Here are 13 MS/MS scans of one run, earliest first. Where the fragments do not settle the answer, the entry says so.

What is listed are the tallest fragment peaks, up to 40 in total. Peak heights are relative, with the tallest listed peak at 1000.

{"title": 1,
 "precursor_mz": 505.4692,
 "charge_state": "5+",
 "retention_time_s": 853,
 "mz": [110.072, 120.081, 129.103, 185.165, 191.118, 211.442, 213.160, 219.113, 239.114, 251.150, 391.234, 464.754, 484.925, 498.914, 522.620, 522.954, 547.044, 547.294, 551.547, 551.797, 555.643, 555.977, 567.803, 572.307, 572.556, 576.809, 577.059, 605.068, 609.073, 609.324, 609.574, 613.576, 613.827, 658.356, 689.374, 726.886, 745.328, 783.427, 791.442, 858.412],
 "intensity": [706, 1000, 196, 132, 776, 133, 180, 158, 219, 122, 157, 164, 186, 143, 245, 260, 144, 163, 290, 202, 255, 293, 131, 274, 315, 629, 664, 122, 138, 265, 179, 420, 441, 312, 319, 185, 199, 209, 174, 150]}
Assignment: AFTHSSNLVLHHHIHTGNKPFK at M+1
Chance of being right: 90%
Other contenders: none
Formula: C115H172N36O29; Bond coverage: 10 of 21; Precursor neutral mass: 2522.310 Da (M+1 peak)
Matched peaks:
110.072	imm. H
120.081	imm. F
129.103	y1-H2O
185.165	LV-CO internal
191.118	a2
213.160	LV internal
219.113	b2
239.114	TH internal
251.150	LH internal
391.234	y3
464.754	y8++
484.925	y12+++
522.620	y13+++
522.954	y13+++ iso1
555.643	y14+++
555.977	y14+++ iso1
658.356	y11++
689.374	y18+++
726.886	y12++
745.328	b7
783.427	y13++
791.442	y7
858.412	b8

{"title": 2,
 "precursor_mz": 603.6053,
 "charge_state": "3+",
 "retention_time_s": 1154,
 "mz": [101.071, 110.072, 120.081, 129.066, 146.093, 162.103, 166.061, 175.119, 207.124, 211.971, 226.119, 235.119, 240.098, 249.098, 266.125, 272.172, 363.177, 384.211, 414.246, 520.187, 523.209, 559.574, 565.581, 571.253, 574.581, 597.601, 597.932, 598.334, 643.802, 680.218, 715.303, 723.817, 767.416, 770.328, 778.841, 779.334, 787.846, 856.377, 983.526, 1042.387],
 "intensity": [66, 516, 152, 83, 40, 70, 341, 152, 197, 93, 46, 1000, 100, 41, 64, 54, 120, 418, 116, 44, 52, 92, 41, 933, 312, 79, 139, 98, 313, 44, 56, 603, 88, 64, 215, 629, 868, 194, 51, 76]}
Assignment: PHQC[+57.0215]PFC[+57.0215]DFSTTRR
Chance of being right: 90%
Other contenders: none
Formula: C76H113N25O23S2; Mass error: +3.2 ppm; Bond coverage: 6 of 13; Precursor neutral mass: 1807.794 Da
Matched peaks:
101.071	imm. Q
110.072	imm. H
120.081	imm. F
175.119	y1
207.124	a2
235.119	b2
266.125	HQ internal
363.177	b3
384.211	y6++
520.187	PFC[+57.0215]D internal
523.209	b4
571.253	y13+++
597.601	parent-H2O+++
597.932	parent-NH3+++
643.802	y10++
715.303	y11-NH3++
723.817	y11++
767.416	y6
778.841	y12-H2O++
779.334	y12-NH3++
787.846	y12++
856.377	y13++
1042.387	b8

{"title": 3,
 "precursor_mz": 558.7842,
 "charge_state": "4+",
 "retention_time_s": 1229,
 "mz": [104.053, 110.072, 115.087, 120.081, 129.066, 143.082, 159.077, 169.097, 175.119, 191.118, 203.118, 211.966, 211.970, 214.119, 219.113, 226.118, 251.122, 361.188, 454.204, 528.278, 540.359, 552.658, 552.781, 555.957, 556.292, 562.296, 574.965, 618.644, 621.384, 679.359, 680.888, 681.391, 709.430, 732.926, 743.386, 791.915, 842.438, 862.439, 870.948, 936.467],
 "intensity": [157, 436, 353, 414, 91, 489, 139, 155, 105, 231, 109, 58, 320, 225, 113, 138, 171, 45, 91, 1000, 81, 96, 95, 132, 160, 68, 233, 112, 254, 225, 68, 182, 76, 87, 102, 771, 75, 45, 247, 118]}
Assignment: AAAFMGTPQNQTHQQPHVLR
Chance of being right: 99%
Other contenders: none
Formula: C96H150N32O28S; Mass error: +2.6 ppm; Bond coverage: 10 of 19; Precursor neutral mass: 2231.108 Da
Matched peaks:
104.053	imm. M
110.072	imm. H
115.087	a2
120.081	imm. F
143.082	b2
159.077	GT internal
175.119	y1
191.118	AF-CO internal
214.119	b3
219.113	AF internal
226.118	PQ internal
361.188	b4
528.278	y13+++
621.384	y5
679.359	y11++
743.386	y12++
791.915	y13++
842.438	y14++
862.439	y15-NH3++
870.948	y15++
936.467	y16++

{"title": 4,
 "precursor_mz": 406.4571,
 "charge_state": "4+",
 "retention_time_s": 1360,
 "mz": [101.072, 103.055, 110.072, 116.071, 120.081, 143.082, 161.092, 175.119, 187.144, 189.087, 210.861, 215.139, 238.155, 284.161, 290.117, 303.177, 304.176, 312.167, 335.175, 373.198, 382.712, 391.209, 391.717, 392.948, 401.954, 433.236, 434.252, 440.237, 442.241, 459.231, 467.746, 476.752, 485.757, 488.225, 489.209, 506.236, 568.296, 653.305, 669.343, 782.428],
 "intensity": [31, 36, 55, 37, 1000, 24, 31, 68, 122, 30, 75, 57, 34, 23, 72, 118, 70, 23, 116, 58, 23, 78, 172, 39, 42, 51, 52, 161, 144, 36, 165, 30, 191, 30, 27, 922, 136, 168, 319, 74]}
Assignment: RFSDFSTLTQHQR
Chance of being right: 99%
Other contenders: none
Formula: C70H107N23O22; Mass error: +2.0 ppm; Bond coverage: 11 of 12; Precursor neutral mass: 1621.799 Da
Matched peaks:
101.072	imm. Q
110.072	imm. H
120.081	imm. F
161.092	ST-CO internal
175.119	y1
187.144	TL-CO internal
189.087	ST internal
215.139	TL internal
303.177	y2
304.176	b2
335.175	y5++
373.198	y9+++
382.712	y6-H2O++
391.209	b3
391.717	y6++
401.954	parent-H2O++++
433.236	y7-H2O++
440.237	y3
442.241	y7++
476.752	y8-H2O++
485.757	y8++
488.225	b4-H2O
489.209	b4-NH3
506.236	b4
568.296	y4
653.305	b5
669.343	y5
782.428	y6

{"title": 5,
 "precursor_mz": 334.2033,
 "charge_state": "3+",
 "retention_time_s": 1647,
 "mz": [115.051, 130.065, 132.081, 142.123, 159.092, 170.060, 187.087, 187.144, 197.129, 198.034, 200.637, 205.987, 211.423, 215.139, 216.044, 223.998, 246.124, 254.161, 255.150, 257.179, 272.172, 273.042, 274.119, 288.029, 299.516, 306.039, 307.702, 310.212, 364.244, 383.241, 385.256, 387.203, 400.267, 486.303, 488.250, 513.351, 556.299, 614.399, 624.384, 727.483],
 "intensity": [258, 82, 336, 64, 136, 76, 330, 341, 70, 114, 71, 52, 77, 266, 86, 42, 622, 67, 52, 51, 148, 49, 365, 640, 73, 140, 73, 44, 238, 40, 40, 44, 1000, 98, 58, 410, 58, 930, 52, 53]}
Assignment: SWITIPRK
Chance of being right: 95%
Other contenders: none
Formula: C47H77N13O11; Mass error: +1.5 ppm; Bond coverage: 4 of 7; Precursor neutral mass: 999.588 Da
Matched peaks:
159.092	imm. W
187.144	IT-CO internal
197.129	IT-H2O internal
200.637	y3++
215.139	IT internal
246.124	a2
254.161	PR internal
257.179	y4++
274.119	b2
307.702	y5++
364.244	y6++
383.241	y3-NH3
387.203	b3
400.267	y3
488.250	b4
513.351	y4
614.399	y5
727.483	y6

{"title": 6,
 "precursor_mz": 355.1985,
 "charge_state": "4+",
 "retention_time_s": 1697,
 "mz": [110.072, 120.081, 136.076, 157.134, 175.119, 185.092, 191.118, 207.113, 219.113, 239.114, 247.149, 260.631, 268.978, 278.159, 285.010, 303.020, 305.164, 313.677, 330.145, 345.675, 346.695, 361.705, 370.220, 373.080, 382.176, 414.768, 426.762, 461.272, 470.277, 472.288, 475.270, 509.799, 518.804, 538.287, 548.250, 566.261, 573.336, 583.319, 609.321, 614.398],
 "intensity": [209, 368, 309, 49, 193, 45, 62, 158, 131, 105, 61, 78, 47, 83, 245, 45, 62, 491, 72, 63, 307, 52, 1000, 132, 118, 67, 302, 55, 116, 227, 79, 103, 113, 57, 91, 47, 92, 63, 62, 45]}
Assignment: FAYPSLLASHRR
Chance of being right: 99%
Other contenders: none
Formula: C65H100N20O16; Mass error: +1.6 ppm; Bond coverage: 8 of 11; Precursor neutral mass: 1416.765 Da
Matched peaks:
110.072	imm. H
120.081	imm. F
136.076	imm. Y
175.119	y1
185.092	PS internal
191.118	a2
219.113	b2
247.149	y6+++
278.159	y4++
305.164	y5-NH3++
313.677	y5++
361.705	y6-NH3++
370.220	y6++
382.176	b3
426.762	y7++
461.272	y8-H2O++
470.277	y8++
509.799	y9-H2O++
518.804	y9++
538.287	y4-NH3
548.250	b5-H2O
566.261	b5
609.321	y5-NH3

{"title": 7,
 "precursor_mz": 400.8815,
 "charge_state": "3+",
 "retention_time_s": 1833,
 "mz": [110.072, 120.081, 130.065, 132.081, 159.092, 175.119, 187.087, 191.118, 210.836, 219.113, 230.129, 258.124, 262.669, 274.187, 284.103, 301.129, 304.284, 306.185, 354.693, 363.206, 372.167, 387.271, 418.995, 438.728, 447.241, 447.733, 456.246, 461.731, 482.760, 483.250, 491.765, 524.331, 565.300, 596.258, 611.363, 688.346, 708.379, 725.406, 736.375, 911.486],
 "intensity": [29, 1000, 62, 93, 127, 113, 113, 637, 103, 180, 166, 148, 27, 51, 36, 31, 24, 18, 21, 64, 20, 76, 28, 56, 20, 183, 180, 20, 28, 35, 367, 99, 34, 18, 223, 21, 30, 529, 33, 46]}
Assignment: AFAWNSHLVR
Chance of being right: 99%
Other contenders: none
Formula: C56H81N17O13; Mass error: +2.2 ppm; Bond coverage: 9 of 9; Precursor neutral mass: 1199.623 Da
Matched peaks:
110.072	imm. H
120.081	imm. F
159.092	imm. W
175.119	y1
191.118	a2
219.113	b2
230.129	AW-CO internal
258.124	AW internal
262.669	y4++
274.187	y2
301.129	WN internal
306.185	y5++
354.693	y6-NH3++
363.206	y6++
372.167	AWN internal
387.271	y3
447.241	y7-H2O++
447.733	y7-NH3++
456.246	y7++
482.760	y8-H2O++
483.250	y8-NH3++
491.765	y8++
524.331	y4
565.300	y9++
611.363	y5
708.379	y6-NH3
725.406	y6
911.486	y7

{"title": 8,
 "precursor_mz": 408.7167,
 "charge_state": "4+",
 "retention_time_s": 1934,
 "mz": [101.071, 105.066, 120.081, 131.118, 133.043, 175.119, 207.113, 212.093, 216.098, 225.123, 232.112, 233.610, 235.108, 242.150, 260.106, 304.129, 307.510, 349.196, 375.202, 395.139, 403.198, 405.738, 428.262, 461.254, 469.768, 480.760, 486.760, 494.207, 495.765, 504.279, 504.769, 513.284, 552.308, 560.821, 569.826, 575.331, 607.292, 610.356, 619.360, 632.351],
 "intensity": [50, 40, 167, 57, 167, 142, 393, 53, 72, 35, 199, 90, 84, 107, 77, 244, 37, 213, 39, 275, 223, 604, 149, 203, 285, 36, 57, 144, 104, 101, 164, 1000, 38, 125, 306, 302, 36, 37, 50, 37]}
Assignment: SFC[+57.0215]VLSQLTQHRR
Chance of being right: 99%
Other contenders: none
Formula: C69H114N24O20S; Mass error: +0.9 ppm; Bond coverage: 8 of 12; Precursor neutral mass: 1630.838 Da
Matched peaks:
101.071	imm. Q
120.081	imm. F
133.043	imm. C(cam)
175.119	y1
207.113	a2
216.098	SQ internal
232.112	C[+57.0215]V-CO internal
235.108	b2
242.150	QL internal
260.106	C[+57.0215]V internal
349.196	y5++
395.139	b3
405.738	y6++
461.254	y7-NH3++
469.768	y7++
494.207	b4
504.279	y8-H2O++
504.769	y8-NH3++
513.284	y8++
560.821	y9-H2O++
569.826	y9++
607.292	b5
610.356	y10-H2O++
619.360	y10++

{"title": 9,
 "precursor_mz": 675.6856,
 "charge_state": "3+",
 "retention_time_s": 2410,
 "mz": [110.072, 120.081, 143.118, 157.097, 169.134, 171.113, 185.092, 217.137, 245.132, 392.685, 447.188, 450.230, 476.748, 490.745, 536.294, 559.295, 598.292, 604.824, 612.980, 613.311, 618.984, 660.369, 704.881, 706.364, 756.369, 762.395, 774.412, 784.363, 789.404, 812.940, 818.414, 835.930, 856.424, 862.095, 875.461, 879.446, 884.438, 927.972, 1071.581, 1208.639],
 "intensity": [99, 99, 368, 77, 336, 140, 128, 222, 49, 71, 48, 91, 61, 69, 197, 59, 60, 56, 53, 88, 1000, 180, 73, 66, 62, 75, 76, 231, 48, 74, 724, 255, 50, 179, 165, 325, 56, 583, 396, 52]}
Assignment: AVPSFDSLHPVTNPITSSR
Chance of being right: 99%
Other contenders: none
Formula: C89H141N25O29; Mass error: +1.1 ppm; Bond coverage: 11 of 18; Precursor neutral mass: 2024.035 Da
Matched peaks:
110.072	imm. H
120.081	imm. F
143.118	a2
157.097	PS-CO internal
171.113	b2
185.092	PS internal
447.188	PSFD internal
450.230	y4
536.294	y10++
604.824	y11++
618.984	y17+++
660.369	y6
704.881	y13++
762.395	y14++
774.412	y7
835.930	y15++
875.461	y8
879.446	y16++
927.972	y17++
1071.581	y10
1208.639	y11

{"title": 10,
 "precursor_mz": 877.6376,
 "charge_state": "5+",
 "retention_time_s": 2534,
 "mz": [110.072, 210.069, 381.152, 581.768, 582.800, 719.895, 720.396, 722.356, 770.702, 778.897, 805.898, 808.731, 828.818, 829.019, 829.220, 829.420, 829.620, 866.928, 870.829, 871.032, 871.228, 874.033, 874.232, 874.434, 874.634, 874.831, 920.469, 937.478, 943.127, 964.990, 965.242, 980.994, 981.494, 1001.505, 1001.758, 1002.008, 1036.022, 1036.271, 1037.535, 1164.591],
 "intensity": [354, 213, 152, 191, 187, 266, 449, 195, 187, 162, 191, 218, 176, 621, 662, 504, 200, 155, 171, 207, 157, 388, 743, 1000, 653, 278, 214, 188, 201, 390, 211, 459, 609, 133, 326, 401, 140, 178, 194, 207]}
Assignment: NEHFTVYRDPALIGSETGANHISPFLSQHPFPLHSSSHR at M+1
Chance of being right: 60%
Other contenders: other - 40%
Precursor neutral mass: 4383.152 Da (M+1 peak)
Matched peaks:
110.072	imm. H
381.152	b3
581.768	b9++
582.800	y10++
722.356	b12++
770.702	b21+++
778.897	b13++
828.818	y37^5
829.019	y37^5 iso1
829.220	y37^5 iso2
829.420	y37^5 iso3
874.033	parent-NH3^5
874.232	parent-NH3^5 iso1
874.434	parent-NH3^5 iso2
874.634	parent-NH3^5 iso3
920.469	y8
937.478	y16++
943.127	y26+++
980.994	y17++
981.494	y17++ iso1
1037.535	y18++
1164.591	y10

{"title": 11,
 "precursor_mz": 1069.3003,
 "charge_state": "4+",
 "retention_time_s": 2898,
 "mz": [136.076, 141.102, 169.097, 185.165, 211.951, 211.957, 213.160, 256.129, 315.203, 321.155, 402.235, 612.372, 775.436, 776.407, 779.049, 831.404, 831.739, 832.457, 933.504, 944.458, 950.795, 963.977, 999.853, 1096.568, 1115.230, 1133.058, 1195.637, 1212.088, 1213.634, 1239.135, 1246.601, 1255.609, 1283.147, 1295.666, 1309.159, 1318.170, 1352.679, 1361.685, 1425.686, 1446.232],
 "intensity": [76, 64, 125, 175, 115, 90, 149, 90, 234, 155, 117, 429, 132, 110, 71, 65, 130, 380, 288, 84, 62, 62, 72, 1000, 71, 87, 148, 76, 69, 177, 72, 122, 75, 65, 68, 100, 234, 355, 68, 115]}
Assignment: VLPSPTIHPSQYPAQFAHQTYISASPASTVYTGYPLSPAK at M+1
Chance of being right: 90%
Other contenders: none
Formula: C198H294N48O58; Bond coverage: 13 of 39; Precursor neutral mass: 4273.172 Da (M+1 peak)
Matched peaks:
136.076	imm. Y
141.102	PA-CO internal
169.097	PA internal
185.165	a2
213.160	b2
256.129	ASP internal
315.203	y3
402.235	y4
612.372	y6
775.436	y7
776.407	y15++
832.457	y8
933.504	y9
1096.568	y10
1195.637	y11
1239.135	b22++
1309.159	b24-H2O++
1318.170	b24++
1352.679	b38+++
1361.685	b25++

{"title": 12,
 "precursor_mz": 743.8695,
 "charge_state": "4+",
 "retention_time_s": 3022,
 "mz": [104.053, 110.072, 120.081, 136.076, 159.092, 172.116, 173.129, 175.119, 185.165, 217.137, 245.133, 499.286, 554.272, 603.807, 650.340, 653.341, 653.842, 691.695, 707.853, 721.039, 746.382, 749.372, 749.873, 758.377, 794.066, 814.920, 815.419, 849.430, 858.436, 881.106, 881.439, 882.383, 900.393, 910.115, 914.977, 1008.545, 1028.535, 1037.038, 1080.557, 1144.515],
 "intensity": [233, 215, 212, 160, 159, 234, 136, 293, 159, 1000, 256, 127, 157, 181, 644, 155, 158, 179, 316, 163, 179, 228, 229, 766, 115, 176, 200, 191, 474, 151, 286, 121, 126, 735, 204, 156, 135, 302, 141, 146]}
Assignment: MLSGGFGYSPFLSITDGNMPGTRPASRR
Chance of being right: 90%
Other contenders: none
Formula: C129H202N38O39S2; Mass error: +1.9 ppm; Bond coverage: 13 of 27; Precursor neutral mass: 2971.449 Da
Matched peaks:
104.053	imm. M
120.081	imm. F
136.076	imm. Y
175.119	y1
217.137	a2
245.133	b2
499.286	y9++
650.340	y12++
691.695	y19+++
707.853	y13++
749.372	y14-H2O++
749.873	y14-H2O++ iso1
758.377	y14++
794.066	y22+++
814.920	y15++
815.419	y15++ iso1
849.430	y16-H2O++
858.436	y16++
881.106	y25+++
881.439	y25+++ iso1
882.383	b9-H2O
900.393	b9
910.115	y26+++
914.977	y17++
1028.535	y19-NH3++
1037.038	y19++
1080.557	y20++
1144.515	b11

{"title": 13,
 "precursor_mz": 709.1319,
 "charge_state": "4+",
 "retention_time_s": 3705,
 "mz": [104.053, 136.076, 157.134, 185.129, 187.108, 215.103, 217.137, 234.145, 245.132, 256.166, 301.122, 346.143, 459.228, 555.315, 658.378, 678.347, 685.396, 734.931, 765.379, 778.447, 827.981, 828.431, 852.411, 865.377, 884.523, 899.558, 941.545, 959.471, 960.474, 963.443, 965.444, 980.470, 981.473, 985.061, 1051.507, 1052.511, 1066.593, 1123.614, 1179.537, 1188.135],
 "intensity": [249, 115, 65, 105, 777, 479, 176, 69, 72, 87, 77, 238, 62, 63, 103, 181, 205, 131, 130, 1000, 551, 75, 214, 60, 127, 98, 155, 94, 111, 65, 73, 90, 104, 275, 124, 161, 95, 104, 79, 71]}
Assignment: DVMLENYSNLVSVGYHIIKPDVISK
Chance of being right: 90%
Other contenders: none
Formula: C128H205N31O39S; Mass error: +8.9 ppm; Bond coverage: 15 of 24; Precursor neutral mass: 2832.498 Da
Matched peaks:
104.053	imm. M
136.076	imm. Y
187.108	a2
215.103	b2
217.137	ML-CO internal
234.145	y2
245.132	ML internal
346.143	b3
459.228	b4
658.378	y6
685.396	y12++
734.931	y13++
778.447	y14++
827.981	y15++
865.377	b7
884.523	y16++
899.558	y8
941.545	y17++
985.061	y18++
1066.593	y19++
1123.614	y20++
1179.537	b10
1188.135	y21++
Probably co-isolated: IAAVEALC[+57.0215]MLAQSSPSFAEK, 3+, precursor 708.36. Ions: b2 185.129, b3 256.166, b6 555.315, y6 678.347, y7 765.379, b8 828.431, y8 852.411, b9 959.471, y9 980.470, y10 1051.507

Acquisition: Sample: Homo sapiens. Conditions of this sample: strain: U2OS; material: cells; method: Q Exactive HF; fraction: F6. For digestion, trypsin was used. Ion dissociation was performed by HCD.